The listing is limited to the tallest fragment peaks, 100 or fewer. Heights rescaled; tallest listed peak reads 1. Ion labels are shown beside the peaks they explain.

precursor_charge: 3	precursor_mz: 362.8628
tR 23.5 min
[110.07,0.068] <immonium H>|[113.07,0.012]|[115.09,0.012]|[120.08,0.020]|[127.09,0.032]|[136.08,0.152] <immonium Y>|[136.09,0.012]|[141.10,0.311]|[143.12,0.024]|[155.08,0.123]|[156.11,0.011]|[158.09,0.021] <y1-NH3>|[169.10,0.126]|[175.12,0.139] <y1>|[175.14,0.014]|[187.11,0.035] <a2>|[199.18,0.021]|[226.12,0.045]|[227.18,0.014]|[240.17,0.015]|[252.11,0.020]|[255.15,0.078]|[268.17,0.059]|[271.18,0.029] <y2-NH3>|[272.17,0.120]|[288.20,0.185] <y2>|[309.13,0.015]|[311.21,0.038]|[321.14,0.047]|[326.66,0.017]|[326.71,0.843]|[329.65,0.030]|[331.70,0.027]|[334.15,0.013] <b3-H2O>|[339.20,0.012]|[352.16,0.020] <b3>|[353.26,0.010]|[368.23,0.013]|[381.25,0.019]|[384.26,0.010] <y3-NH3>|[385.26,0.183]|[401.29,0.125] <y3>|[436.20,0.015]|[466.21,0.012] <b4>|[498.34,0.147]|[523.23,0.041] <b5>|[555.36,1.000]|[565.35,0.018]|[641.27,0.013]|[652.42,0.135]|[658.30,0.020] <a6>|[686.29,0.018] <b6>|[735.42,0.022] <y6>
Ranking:
1. DVHNGYILR, secure, 99%
Mods: none; Monoisotopic mass: 1085.5618 Da; Mass error: +4.4 ppm; Share of listed intensity explained: 20%; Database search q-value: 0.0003; Stretches of unproven order: D1-H3

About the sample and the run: This sample is of Saccharomyces cerevisiae origin. Conditions of this sample: material: mitochondria; genotype: wild type; method: Orbitrap Exploris 480, DDA positive mode. The protease used was trypsin. The fragmentation method was HCD.